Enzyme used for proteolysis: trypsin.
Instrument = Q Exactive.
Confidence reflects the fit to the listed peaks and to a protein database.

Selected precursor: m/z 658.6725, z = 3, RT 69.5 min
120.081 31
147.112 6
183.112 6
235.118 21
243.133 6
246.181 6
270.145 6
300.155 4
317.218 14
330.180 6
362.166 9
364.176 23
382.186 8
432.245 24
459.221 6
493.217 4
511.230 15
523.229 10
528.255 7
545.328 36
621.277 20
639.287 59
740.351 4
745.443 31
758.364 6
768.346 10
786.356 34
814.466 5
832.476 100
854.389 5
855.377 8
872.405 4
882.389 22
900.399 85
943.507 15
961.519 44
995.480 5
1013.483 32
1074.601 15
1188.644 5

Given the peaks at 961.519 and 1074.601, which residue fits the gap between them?
For a gap of 113.082, the match is leucine or isoleucine (L/I), with residue mass 113.084.

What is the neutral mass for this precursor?
1972.996 Da = 3 × (m/z − 1.00728).

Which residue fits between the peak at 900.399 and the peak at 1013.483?
Observed 113.084, residue mass 113.084, matched to leucine or isoleucine (L/I).

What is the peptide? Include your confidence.
HPFEQFNLESSLIDAVK - almost certain

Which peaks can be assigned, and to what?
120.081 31 imm. F
147.112 6 y1
183.112 6 none
235.118 21 b2
243.133 6 internal-LE
246.181 6 y2
270.145 6 none
300.155 4 internal-IDA
317.218 14 y3
330.180 6 none
362.166 9 none
364.176 23 b3-H2O
382.186 8 b3
432.245 24 y4
459.221 6 none
493.217 4 b4-H2O
511.230 15 b4
523.229 10 none
528.255 7 none
545.328 36 y5
621.277 20 b5-H2O
639.287 59 b5
740.351 4 none
745.443 31 y7
758.364 6 a6
768.346 10 b6-H2O
786.356 34 b6
814.466 5 y8-H2O
832.476 100 y8
854.389 5 none
855.377 8 none
872.405 4 a7
882.389 22 b7-H2O
900.399 85 b7
943.507 15 y9-H2O
961.519 44 y9
995.480 5 b8-H2O
1013.483 32 b8
1074.601 15 y10
1188.644 5 y11

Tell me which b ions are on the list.
b2, b3, b4, b5, b6, b7 and b8.

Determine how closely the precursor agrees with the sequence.
With a calculated m/z of 658.6704, the error comes to +3.2 ppm.

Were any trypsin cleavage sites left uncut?
No missed sites.

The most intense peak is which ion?
m/z 832.476 = y8; the last 8 residues (SSLIDAVK), charge 1+.